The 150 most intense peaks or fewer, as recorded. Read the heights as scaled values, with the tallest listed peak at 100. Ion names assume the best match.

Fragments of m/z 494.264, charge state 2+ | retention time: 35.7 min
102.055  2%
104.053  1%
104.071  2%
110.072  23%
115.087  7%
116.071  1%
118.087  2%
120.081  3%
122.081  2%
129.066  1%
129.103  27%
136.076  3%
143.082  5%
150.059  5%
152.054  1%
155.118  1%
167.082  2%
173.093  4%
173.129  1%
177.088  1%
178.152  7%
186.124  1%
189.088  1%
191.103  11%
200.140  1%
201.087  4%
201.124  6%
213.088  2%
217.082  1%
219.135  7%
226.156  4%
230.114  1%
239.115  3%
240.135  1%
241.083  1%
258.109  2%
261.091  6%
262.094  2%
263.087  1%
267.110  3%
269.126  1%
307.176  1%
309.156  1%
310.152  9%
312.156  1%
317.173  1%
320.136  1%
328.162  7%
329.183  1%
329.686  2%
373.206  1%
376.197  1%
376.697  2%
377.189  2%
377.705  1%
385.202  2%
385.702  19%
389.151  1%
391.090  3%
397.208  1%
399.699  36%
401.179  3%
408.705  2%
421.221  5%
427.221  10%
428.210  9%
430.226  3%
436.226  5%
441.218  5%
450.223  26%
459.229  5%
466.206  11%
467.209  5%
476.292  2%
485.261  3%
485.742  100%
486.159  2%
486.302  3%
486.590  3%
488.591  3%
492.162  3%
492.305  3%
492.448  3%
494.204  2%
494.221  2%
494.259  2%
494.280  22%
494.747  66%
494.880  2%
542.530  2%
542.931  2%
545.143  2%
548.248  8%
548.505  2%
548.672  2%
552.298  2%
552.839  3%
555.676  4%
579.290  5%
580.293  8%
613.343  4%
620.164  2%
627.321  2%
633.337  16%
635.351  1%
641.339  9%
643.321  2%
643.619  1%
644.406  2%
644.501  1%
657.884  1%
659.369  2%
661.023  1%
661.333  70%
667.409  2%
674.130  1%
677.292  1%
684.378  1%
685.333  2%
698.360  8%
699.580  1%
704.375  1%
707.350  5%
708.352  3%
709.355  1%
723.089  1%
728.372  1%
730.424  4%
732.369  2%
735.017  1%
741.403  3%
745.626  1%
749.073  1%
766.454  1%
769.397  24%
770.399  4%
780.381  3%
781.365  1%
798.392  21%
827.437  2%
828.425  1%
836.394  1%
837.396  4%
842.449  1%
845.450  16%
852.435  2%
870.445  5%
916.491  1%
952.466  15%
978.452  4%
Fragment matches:
y1 118.09
y2 219.14
y7 730.42
y8 845.45
y9 916.49
b2 143.08
b3 258.11
b7 641.34
b8 769.40
b8^2+ 385.20
b9 870.45
y2-18 201.12
y3-18 329.18
y8-18 827.44
y8-17 828.43
b8-18^2+ 376.20
b9-18 852.44
a2 115.09
a3 230.11
a7 613.34
a8 741.40
a9 842.45
parent-18^2+ 485.26
b8 iso1 770.40
Top candidate: AADGRGLQTV (prob. 99%)
Calculated mass: 986.5145 Da; Intensity explained: 13%; Protein match: SNW domain-containing protein 1 (SNW1, Q13573); Residues: 269-278; Organism: Homo sapiens

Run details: The sample was sourced from Homo sapiens. Sample conditions: strain: HCT116; material: colon cancer cells. Prep note: protease digestion skipped. Instrument | Orbitrap Fusion Lumos.